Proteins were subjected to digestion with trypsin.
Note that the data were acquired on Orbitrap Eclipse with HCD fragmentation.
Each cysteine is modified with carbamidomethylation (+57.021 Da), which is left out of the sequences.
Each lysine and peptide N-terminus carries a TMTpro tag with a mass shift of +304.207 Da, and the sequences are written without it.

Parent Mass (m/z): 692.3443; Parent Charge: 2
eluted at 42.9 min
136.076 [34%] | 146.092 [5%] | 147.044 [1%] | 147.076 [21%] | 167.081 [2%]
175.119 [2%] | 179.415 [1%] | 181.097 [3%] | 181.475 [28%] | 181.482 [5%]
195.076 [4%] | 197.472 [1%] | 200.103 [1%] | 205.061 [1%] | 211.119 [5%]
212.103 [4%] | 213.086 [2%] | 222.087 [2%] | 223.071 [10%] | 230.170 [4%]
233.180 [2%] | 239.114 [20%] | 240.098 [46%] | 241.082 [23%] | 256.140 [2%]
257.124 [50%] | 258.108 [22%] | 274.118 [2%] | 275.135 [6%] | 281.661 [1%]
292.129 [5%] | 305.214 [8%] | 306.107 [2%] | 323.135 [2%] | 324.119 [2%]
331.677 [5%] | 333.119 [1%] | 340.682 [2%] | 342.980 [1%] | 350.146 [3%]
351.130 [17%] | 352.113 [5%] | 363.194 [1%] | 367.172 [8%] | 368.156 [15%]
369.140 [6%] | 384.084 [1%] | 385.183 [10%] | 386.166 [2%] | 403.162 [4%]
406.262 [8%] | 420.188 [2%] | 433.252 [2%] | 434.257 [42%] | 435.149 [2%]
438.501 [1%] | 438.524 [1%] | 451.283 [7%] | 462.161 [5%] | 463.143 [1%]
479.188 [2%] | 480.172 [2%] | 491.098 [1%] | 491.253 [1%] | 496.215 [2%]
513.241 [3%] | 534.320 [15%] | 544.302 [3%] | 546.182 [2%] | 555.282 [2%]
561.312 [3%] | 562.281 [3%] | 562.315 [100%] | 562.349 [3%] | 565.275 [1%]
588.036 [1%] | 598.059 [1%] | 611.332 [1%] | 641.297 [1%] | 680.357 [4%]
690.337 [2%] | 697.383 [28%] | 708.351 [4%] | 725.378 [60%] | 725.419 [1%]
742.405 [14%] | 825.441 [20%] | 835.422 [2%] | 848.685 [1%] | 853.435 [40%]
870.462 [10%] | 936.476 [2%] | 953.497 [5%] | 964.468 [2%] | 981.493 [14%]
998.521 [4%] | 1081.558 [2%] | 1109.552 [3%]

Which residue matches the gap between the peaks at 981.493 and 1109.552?
Between the peaks lies a gap of 128.059, matching glutamine (Q), for which the residue mass is 128.059.

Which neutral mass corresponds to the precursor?
Using (m/z − 1.00728) × 2, the mass is 1382.674 Da.

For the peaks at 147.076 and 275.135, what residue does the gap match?
The spacing comes out at 128.059. That corresponds to glutamine (Q), residue mass 128.059.

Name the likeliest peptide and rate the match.
EQYQQQQQ
Confidence: 0.99

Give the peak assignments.
147.076: y1, 275.135: y2, 434.257: b1, 562.315: b2, 725.378: b3, 853.435: b4, 981.493: b5, 1109.552: b6, 257.124: y2-H2O, 258.108: y2-NH3, 385.183: y3-H2O, 386.166: y3-NH3, 513.241: y4-H2O, 544.302: b2-H2O, 708.351: b3-NH3, 835.422: b4-H2O, 964.468: b5-NH3, 406.262: a1, 534.320: a2, 697.383: a3, 825.441: a4, 953.497: a5, 1081.558: a6, 292.129: int. QY, 420.188: int. QYQ, 136.076: immonium Y, 305.214: tag ion